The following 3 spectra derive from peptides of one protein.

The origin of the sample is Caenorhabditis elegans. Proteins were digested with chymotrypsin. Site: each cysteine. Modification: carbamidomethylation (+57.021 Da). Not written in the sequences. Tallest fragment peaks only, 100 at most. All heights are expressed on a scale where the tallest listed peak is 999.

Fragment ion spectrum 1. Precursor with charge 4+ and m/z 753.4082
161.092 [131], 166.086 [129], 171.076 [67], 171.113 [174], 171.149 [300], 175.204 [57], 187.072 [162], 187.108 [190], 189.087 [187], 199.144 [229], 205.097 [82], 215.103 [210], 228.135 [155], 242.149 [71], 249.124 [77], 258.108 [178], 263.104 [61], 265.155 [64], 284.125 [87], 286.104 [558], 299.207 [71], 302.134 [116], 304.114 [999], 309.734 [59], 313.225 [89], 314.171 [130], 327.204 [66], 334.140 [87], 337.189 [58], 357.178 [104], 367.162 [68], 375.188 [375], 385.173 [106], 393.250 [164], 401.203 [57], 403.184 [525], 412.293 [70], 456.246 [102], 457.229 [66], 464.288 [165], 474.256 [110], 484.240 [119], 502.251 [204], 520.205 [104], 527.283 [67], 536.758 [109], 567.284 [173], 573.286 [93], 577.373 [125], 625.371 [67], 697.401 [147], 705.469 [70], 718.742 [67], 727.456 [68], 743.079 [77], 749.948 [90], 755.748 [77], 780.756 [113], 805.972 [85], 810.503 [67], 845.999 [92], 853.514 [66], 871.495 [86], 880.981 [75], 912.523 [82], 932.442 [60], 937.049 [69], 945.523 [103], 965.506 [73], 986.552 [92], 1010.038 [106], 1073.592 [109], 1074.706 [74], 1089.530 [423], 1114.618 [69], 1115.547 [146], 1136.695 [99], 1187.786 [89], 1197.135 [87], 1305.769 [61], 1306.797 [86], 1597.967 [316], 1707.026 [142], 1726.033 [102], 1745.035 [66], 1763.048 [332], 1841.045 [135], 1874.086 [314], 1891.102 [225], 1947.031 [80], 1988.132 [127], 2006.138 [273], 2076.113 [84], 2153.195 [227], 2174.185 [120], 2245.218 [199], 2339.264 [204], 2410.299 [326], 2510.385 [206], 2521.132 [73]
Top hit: TSDVVVAGEFDQGSSSEKIQKLKIAKVF (very high, 99%)
Fragment annotation:
161.092,a2+
166.086,y1+
171.076,b2-H2O+
171.113,VA internal
171.149,VV-CO internal
187.072,GE internal
187.108,DV-CO internal
189.087,b2+
199.144,VV internal
215.103,DV internal
228.135,VAG internal
242.149,IQ internal
258.108,AGE internal
263.104,FD internal
265.155,y2+
284.125,SDV-H2O internal
286.104,b3-H2O+
299.207,AKV internal
302.134,SDV internal
304.114,b3+
313.225,KIA internal
314.171,DVV internal
327.204,VVAG internal
334.140,GEF internal
357.178,VAGE internal
375.188,a4+
385.173,b4-H2O+
393.250,y3+
401.203,SDVV internal
403.184,b4+
412.293,IAKV internal
464.288,y4+
474.256,a5+
484.240,b5-H2O+
502.251,b5+
520.205,EFDQ internal
577.373,y5+
705.469,y6+
853.514,y15++
937.049,y17-H2O++
1074.706,y9+
1187.786,y10+
1197.135,y22-NH3++
1745.035,y16-H2O+
1763.048,y16+
1874.086,y17-NH3+
1891.102,y17+
1988.132,y18-H2O+
2006.138,y18+
2153.195,y19+
2339.264,y21+
2410.299,y22+

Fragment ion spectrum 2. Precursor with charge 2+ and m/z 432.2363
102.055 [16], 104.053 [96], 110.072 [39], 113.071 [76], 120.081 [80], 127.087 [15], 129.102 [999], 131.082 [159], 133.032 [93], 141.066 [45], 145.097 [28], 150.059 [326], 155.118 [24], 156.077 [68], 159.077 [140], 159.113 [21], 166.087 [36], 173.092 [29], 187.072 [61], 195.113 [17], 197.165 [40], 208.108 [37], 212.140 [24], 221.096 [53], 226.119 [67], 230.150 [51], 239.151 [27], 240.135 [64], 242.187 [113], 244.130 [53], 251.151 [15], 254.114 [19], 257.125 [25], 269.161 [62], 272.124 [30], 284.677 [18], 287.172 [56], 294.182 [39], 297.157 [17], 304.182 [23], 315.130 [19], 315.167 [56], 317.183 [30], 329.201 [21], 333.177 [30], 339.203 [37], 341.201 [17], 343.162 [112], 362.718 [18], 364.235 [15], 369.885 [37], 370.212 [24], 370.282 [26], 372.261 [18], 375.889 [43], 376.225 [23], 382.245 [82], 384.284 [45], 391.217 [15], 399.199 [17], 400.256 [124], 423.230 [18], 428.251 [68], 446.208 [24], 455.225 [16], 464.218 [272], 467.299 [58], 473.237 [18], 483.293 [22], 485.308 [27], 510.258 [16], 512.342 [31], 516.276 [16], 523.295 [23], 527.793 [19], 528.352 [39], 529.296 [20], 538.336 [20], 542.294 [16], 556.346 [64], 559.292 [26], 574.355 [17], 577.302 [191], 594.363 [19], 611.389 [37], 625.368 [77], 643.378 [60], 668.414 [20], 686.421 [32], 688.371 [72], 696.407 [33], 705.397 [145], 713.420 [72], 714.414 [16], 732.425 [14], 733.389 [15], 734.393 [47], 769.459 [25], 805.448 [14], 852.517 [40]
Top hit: GTKIKDAM (very high, 99%)
Fragment annotation:
104.053,immonium M
131.082,a2+
141.066,b2-H2O+
150.059,y1+
159.077,b2+
221.096,y2+
269.161,b3-H2O+
287.172,b3+
315.167,KDA internal
370.282,KIK internal
372.261,a4+
382.245,b4-H2O+
400.256,b4+
423.230,precursor-H2O++
428.251,IKDA internal
446.208,y4-H2O+
464.218,y4+
485.308,KIKD internal
528.352,b5+
559.292,y5-H2O+
577.302,y5+
625.368,b6-H2O+
643.378,b6+
686.421,a7+
688.371,y6-NH3+
696.407,b7-H2O+
705.397,y6+
714.414,b7+

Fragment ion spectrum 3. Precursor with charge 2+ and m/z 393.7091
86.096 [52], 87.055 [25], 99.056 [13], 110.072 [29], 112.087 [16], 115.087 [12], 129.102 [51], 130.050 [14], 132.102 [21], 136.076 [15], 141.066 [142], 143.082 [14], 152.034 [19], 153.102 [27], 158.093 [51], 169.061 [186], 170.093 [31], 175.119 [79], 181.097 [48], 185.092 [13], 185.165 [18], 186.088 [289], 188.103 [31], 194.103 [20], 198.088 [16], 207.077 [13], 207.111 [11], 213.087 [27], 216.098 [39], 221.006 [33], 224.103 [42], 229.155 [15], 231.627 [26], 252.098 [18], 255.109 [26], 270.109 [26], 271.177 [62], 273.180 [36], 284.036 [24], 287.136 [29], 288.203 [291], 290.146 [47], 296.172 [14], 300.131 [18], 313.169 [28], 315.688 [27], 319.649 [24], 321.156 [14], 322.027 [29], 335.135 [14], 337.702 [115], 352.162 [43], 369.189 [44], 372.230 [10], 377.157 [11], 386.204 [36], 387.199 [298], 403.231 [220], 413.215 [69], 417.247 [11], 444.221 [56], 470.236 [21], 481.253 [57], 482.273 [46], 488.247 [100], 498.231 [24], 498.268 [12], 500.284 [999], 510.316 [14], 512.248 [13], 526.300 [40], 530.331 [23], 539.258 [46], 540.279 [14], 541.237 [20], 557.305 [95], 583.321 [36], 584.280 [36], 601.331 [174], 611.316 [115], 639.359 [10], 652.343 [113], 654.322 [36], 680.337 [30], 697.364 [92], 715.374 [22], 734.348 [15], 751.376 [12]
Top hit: ANTPDRL (very high, 99%)
Fragment annotation:
86.096,immonium L/I
87.055,immonium N
112.087,immonium R-NH3
132.102,y1+
158.093,a2+
169.061,b2-NH3+
185.092,PD-CO internal
186.088,b2+
188.103,NT-CO internal
198.088,NT-H2O internal
213.087,PD internal
216.098,NT internal
270.109,b3-NH3+
271.177,y2-NH3+
287.136,b3+
288.203,y2+
319.649,b6-NH3++
369.189,PDR internal
386.204,y3-NH3+
403.231,y3+
470.236,TPDR internal
482.273,y4-H2O+
500.284,y4+
583.321,y5-H2O+
601.331,y5+
697.364,y6-H2O+
715.374,y6+

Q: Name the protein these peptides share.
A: Chymotrypsinogen A (P00766, Bos taurus).

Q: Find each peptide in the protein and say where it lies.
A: TSDVVVAGEFDQGSSSEKIQKLKIAKVF (62-89), ANTPDRL (149-155), GTKIKDAM (173-180).

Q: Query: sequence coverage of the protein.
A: Sequence coverage: 43/245 residues, 18%.